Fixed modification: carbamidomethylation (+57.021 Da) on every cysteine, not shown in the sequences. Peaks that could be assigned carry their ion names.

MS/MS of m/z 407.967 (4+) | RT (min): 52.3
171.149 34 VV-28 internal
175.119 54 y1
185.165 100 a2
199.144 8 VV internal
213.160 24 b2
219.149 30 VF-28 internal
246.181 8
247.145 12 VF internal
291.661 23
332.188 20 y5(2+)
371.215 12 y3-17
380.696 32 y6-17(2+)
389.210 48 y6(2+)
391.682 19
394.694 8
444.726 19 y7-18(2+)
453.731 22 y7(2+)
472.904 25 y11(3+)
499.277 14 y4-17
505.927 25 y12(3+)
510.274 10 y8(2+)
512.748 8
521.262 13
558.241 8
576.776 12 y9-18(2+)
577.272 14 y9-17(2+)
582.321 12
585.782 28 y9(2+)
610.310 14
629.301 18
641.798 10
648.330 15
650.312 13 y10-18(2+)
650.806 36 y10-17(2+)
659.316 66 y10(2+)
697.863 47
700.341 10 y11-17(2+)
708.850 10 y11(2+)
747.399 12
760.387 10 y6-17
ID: LVVFELENFQGRR + a sodium ion in place of a proton (+21.982 Da) (site open)
Est. probability: 90%
Neutral mass: 1627.839 Da

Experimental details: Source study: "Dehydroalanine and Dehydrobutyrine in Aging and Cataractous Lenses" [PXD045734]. Material from Homo sapiens was analysed. The sample: material: lens fiber cells; extract: urea-insoluble fraction; lens region: inner nucleus. Protease: trypsin. For these measurements the instrument was Q Exactive and fragmentation was done by HCD.